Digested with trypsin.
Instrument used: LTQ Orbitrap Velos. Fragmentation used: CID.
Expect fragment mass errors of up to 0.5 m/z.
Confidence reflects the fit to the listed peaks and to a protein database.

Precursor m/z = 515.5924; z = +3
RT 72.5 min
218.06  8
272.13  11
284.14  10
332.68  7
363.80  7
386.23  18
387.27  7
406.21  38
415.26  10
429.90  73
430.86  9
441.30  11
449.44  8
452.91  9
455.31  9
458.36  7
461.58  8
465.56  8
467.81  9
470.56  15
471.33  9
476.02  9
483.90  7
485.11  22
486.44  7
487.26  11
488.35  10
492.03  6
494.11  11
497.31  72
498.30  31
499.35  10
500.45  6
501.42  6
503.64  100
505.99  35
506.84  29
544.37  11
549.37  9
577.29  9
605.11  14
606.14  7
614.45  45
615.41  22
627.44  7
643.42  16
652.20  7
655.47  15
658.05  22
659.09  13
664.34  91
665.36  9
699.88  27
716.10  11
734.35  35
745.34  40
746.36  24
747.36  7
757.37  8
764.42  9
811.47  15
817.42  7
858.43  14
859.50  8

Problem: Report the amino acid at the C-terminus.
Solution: Lysine, written K.

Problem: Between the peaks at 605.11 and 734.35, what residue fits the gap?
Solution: A difference of 129.24 is observed; it matches glutamate (E), residue mass 129.04.

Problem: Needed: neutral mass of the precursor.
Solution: Neutral mass: 1543.755 Da; formula: (m/z − 1.00728) × 3.

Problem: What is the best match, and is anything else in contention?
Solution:
  QLSFEEFSM(ox)LVAK, probability 99%

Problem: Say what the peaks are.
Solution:
ion	m/z
y(6) or b(11)^2	664.34
y(7)^2	406.21
b(6)	734.35
b(12)^2 or y(12)-H2O^2	699.88
b(11)-H2O^2	655.47
y(7)	811.47
b(5)	605.11
b(7)^2	441.30
y(5)	577.29
b(9)-H2O^2	549.37
y(2)	218.06
b(4)-H2O	458.36
y(6)^2	332.68
y(11)^2	652.20
b(5)+i	606.14

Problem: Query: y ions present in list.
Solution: y2, y5, y6, y7 and y11.